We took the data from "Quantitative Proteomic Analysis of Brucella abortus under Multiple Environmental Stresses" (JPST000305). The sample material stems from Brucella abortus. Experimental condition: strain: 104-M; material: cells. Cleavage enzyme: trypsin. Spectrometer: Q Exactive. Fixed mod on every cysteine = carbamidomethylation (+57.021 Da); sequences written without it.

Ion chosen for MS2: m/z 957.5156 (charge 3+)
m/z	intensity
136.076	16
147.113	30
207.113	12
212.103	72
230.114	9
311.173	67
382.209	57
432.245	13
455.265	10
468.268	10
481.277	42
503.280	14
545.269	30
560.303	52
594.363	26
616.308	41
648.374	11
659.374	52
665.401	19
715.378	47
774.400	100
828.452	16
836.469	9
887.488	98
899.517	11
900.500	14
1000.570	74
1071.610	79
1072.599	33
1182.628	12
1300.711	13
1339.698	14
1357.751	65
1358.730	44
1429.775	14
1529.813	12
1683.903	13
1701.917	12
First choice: AYPNVAVLAGNVATTAGTQALIDVGADAVK
Assignment confidence: almost certain
Competing matches: -
Mods: none
Formula: C126H208N34O42
Theoretical neutral mass: 2869.5185 Da
Error: +2.2 ppm
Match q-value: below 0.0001
From protein: Inosine-5'-monophosphate dehydrogenase (guaB, Q577G1)
Precursor neutral mass: 2869.525 Da
Residues whose order the peaks leave open: A1-V5, A9-V12, A13-T14, T15-A16, T18-Q19, D27-V29
Labelled peaks:
- y8, 774.40
- y9, 887.49
- y11, 1071.61
- y10, 1000.57
- internal PN, 212.10
- internal PNV, 311.17
- y14, 1357.75
- internal PNVA, 382.21
- y7, 659.37
- y6, 560.30
- b7, 715.38
- internal PNVAV, 481.28
- b6, 616.31
- b5, 545.27
- y1, 147.11
- internal PNVAVL, 594.36
- imm. Y, 136.08
- b8, 828.45
- y5, 503.28
- y13, 1300.71
- y4, 432.25
- y18-H2O, 1683.90
- a2, 207.11
- y12-NH3, 1182.63
- y16, 1529.81
- y18, 1701.92
- internal TQ, 230.11